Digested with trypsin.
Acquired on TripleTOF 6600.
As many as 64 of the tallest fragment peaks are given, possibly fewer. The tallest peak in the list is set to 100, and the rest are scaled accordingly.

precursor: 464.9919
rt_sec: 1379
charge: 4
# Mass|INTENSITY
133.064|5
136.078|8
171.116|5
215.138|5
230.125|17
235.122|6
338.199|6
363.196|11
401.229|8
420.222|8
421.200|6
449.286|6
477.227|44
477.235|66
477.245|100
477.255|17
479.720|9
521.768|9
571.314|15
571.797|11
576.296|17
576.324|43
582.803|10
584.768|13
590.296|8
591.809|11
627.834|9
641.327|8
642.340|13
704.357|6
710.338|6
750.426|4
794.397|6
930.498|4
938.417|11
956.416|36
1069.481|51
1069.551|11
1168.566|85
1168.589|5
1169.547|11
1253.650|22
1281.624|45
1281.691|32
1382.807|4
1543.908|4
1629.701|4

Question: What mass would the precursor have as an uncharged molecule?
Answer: 1855.938 Da. Working: subtract the proton mass 1.00728 from the m/z, then multiply by 4.

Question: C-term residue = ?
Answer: That is arginine (R).

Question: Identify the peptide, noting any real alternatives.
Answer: MDKSEIHDIVLVGGSTR - high

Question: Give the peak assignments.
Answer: 363.196 is y3; 420.222 is y4; 421.200 is b7^2+; 477.245 is y5; 641.327 is b11^2+; 938.417 is b8-H2O; 956.416 is b8; 1069.481 is b9; 1168.566 is b10